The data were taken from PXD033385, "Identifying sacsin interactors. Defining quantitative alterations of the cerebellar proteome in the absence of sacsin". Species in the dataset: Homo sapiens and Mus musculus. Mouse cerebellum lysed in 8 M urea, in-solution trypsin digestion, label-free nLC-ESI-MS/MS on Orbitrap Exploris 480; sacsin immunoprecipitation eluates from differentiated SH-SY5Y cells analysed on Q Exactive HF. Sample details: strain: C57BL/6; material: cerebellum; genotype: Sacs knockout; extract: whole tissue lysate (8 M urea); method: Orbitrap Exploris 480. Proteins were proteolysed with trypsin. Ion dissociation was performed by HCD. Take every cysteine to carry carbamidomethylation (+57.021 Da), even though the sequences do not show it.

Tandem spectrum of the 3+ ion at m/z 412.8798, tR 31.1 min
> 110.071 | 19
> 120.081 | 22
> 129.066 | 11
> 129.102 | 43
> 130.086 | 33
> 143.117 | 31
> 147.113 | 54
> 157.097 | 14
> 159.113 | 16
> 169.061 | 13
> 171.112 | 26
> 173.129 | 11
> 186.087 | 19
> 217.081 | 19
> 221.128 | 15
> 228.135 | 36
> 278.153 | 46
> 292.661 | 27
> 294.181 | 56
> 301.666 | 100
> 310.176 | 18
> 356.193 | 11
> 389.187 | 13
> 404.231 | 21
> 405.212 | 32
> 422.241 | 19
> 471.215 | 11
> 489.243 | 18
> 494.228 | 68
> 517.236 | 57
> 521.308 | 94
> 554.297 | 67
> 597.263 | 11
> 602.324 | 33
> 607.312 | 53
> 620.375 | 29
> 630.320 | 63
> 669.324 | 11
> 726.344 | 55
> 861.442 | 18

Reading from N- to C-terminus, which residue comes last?
K, that is, lysine.

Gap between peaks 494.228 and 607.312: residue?
The residue mass of leucine or isoleucine (L/I) is 113.084, which matches the gap of 113.084.

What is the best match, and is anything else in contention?
ASRDSILSEMK [0.99]

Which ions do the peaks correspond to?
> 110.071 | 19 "?"
> 120.081 | 22 "?"
> 129.066 | 11 "?"
> 129.102 | 43 "y1-H2O"
> 130.086 | 33 "y1-NH3"
> 143.117 | 31 "?"
> 147.113 | 54 "y1"
> 157.097 | 14 "?"
> 159.113 | 16 "?"
> 169.061 | 13 "?"
> 171.112 | 26 "?"
> 173.129 | 11 "?"
> 186.087 | 19 "?"
> 217.081 | 19 "?"
> 221.128 | 15 "?"
> 228.135 | 36 "?"
> 278.153 | 46 "y2"
> 292.661 | 27 "?"
> 294.181 | 56 "?"
> 301.666 | 100 "?"
> 310.176 | 18 "?"
> 356.193 | 11 "?"
> 389.187 | 13 "y3-H2O"
> 404.231 | 21 "?"
> 405.212 | 32 "?"
> 422.241 | 19 "?"
> 471.215 | 11 "?"
> 489.243 | 18 "a5"
> 494.228 | 68 "y4"
> 517.236 | 57 "b5"
> 521.308 | 94 "?"
> 554.297 | 67 "?"
> 597.263 | 11 "?"
> 602.324 | 33 "a6"
> 607.312 | 53 "y5"
> 620.375 | 29 "?"
> 630.320 | 63 "b6"
> 669.324 | 11 "?"
> 726.344 | 55 "?"
> 861.442 | 18 "?"
Further peaks fit a co-eluting peptide: VAGQDGSVVQFK (3+), giving b2 171.112, b3 228.135, y2 294.181, b4 356.193, y3 422.241, y4 521.308, y5 620.375